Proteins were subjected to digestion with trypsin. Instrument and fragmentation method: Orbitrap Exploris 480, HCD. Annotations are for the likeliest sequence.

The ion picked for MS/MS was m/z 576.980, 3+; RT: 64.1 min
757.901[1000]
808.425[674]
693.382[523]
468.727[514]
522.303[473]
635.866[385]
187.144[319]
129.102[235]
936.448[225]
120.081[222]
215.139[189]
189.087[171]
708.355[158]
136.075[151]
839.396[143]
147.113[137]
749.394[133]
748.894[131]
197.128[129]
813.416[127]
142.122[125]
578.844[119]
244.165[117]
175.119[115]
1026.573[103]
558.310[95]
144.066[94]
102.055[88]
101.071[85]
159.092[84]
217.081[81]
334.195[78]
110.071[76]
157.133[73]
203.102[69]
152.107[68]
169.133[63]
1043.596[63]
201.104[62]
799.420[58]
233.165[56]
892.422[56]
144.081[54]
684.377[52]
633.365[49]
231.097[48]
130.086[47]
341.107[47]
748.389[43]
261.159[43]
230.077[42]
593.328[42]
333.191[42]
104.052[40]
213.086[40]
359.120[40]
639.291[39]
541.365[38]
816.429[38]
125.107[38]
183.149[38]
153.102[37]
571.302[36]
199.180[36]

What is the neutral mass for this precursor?
M = (m/z − 1.00728) × 3 = 1727.918 Da.

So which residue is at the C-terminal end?
That is arginine (R).

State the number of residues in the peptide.
The peptide is 14 residues long.

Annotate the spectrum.
y1	175.119
y8	1043.596
y8++	522.303
y9++	578.844
y10++	635.866
y11++	693.382
y12++	757.901
y13++	808.425
b2	215.139
y6-NH3	816.429
y8-NH3	1026.573
y11-H2O++	684.377
y12-H2O++	748.894
y12-NH3++	749.394
y13-H2O++	799.420
b2-H2O	197.128
a2	187.144
precursor-NH3+++	571.302
internal TE-CO	203.102
internal TE-H2O	213.086
internal DN	230.077
internal TE	231.097
internal EDN-H2O	341.107
internal EDN	359.120
Imm-E	102.055
Imm-Y	136.075

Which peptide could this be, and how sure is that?
  LTEDNLPIYERPIR	0.99
Probably co-isolated: DTPMDFTTPK/2 at m/z 576.76, with y1 147.113, b2 217.081, y2 244.165, y5 593.328, y6 708.355, y7 839.396, y8 936.448